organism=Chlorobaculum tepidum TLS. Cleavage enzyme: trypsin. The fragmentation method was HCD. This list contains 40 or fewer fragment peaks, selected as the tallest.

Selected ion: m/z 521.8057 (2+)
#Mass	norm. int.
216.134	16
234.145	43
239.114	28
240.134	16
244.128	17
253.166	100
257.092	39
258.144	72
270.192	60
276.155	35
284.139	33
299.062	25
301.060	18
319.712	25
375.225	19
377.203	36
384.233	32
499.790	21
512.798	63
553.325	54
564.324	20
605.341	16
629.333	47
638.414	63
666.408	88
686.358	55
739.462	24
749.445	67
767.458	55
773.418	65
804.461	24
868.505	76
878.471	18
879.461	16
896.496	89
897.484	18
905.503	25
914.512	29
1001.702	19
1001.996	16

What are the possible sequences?
LRPWLTEK (prob. 0.98)

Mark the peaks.
m/z 276.16: y2 +EK
m/z 377.20: y3 +T
m/z 773.42: y6 +PWL
m/z 270.19: b2 +LR
m/z 553.33: b4 +PW
m/z 666.41: b5 +L
m/z 767.46: b6 +T
m/z 384.23: b6++
m/z 896.50: b7 +E
m/z 258.14: y2-H2O
m/z 253.17: b2-NH3
m/z 749.45: b6-H2O
m/z 375.23: b6-H2O++
m/z 638.41: a5
m/z 739.46: a6
m/z 868.51: a7
m/z 512.80: parent-H2O++
m/z 284.14: PW internal

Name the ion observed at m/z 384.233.
The ion at m/z 384.233 is b6++, corresponding to the first 6 residues (LRPWLT), charge 2+.

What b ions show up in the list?
b2, b4, b5, b6 and b7.